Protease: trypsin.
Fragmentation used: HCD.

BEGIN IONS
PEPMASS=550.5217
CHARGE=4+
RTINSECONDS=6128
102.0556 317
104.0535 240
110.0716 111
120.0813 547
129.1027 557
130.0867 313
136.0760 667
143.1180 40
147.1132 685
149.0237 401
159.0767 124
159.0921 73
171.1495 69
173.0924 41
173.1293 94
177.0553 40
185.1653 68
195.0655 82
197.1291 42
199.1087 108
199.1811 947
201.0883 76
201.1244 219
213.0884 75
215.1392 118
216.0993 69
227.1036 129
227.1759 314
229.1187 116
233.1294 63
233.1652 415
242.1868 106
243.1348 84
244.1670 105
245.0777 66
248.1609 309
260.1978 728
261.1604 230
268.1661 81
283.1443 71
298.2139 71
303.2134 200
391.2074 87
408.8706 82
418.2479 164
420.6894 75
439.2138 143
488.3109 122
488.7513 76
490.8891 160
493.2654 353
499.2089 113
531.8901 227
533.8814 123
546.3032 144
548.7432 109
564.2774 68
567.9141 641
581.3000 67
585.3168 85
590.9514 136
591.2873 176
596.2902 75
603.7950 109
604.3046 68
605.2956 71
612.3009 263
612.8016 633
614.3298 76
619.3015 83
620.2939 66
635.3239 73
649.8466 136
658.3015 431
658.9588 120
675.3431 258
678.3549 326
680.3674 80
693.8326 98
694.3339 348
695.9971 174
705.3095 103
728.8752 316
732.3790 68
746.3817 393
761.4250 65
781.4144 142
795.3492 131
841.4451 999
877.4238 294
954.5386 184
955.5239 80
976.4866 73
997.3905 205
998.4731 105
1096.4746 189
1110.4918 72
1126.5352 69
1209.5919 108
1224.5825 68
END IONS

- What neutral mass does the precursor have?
  Mass (neutral) 2198.058 Da, computed as (m/z − 1.00728) × 4.

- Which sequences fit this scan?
  1) ILSDMRSQYEVMAEQN(deam)RK: 0.95
2) ILSDMRSQYEVMAEQ(deam)NRK: 0.05
The peaks do not settle the modification site.

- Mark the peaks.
  199.1811  a2
147.1132  y1
136.0760  immonium Y
129.1027  y1-18
658.3015  y16^3+
746.3817  y6
102.0556  immonium E
227.1759  b2
130.0867  y1-17
877.4238  y7
612.3009  b10^2+
675.3431  y5
104.0535  immonium M
303.2134  y2
591.2873  y14^3+ isotope
695.9971  y17^3+
418.2479  y3
546.3032  y4
439.2138  y7^2+
590.9514  y14^3+
488.7513  y8^2+
976.4866  y8

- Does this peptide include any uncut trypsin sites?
  Cleavage did not occur after R6 and R17; the total is 2.

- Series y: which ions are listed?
  y1, y2, y3, y4, y5, y6, y7, y8, y14, y16 and y17.

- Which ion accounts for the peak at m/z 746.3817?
  The annotation at m/z 746.3817 is y6, which stands for the last 6 residues (AEQNRK), charge 1+.

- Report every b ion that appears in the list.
  b2 and b10.